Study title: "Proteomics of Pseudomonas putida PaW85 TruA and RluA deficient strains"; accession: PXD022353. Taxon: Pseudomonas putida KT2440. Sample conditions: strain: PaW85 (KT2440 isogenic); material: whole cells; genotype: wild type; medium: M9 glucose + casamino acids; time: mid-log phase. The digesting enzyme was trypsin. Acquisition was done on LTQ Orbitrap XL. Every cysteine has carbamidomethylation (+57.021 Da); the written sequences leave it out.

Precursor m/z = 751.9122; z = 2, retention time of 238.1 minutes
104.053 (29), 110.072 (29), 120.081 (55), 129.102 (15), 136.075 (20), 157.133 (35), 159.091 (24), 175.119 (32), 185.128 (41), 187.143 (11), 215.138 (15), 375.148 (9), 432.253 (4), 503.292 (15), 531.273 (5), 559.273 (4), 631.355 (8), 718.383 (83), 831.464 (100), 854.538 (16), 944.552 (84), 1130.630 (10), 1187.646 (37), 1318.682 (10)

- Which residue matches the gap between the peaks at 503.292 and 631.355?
  Spacing 128.063 -> glutamine (Q), residue mass 128.059.

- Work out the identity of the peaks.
  175.119 y1 +R | 432.253 y4 +GSI | 503.292 y5 +A | 631.355 y6 +Q | 718.383 y7 +S | 831.464 y8 +L | 944.552 y9 +L | 1130.630 y10 +W | 1187.646 y11 +G | 1318.682 y12 +M | 185.128 b2 +AL | 559.273 b5 +MGW | 157.133 a2 | 531.273 a5 | 375.148 int(MGW) | 104.053 imm. M | 159.091 imm. W

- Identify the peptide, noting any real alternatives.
  ALMGWLLSQAGSIR
Match probability: 0.99
Alternatives: none found